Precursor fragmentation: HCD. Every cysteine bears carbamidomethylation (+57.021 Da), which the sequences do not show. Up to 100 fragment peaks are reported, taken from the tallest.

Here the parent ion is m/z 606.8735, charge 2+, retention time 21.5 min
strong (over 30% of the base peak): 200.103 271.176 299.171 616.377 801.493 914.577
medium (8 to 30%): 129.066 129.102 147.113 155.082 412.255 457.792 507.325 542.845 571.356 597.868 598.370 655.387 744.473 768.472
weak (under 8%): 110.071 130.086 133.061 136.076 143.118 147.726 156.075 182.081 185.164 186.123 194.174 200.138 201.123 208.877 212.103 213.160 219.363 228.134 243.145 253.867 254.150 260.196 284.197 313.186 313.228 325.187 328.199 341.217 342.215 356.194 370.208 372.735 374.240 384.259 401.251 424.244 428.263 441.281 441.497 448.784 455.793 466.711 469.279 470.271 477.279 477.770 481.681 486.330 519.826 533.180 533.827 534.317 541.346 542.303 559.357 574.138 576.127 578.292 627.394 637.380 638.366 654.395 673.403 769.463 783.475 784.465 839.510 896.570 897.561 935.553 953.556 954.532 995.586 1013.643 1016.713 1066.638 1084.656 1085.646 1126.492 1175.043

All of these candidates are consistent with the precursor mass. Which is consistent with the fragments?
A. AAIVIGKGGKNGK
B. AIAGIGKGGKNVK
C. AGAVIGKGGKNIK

C, peptide AGAVIGKGGKNIK. b and y ions that find a matching peak: 4 for A, 5 for B and 26 for C.

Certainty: 99%
Labelled peaks:
* 801.493 = y8
* 914.577 = y9
* 299.171 = b4
* 200.103 = b3
* 271.176 = a4
* 616.377 = y6
* 129.102 = y1-H2O
* 457.792 = y9^2
* 507.325 = y10^2
* 744.473 = y7
* 147.113 = y1
* 571.356 = y12^2
* 598.370 = prec-H2O^2 M+1
* 597.868 = prec-H2O^2
* 542.845 = y11^2
* 412.255 = b5
* 129.066 = b2
* 1013.643 = y10
* 401.251 = y8^2
* 384.259 = a5
* 374.240 = y3
* 1066.638 = b12
* 784.465 = y8-NH3
* 477.279 = b11^2
* 953.556 = b11
* 260.196 = y2
* 228.134 = internal NI
* 186.123 = internal GK
* 839.510 = b10
* 130.086 = y1-NH3
* 533.827 = b12^2
* 185.164 = internal VI-CO
* 559.357 = y5
* 341.217 = internal GAVI
* 213.160 = internal VI
* 200.138 = internal NI-CO
* 441.281 = a6
* 284.197 = internal AVI
* 469.279 = b6
* 372.735 = y7^2
* 243.145 = internal KN
* 654.395 = b8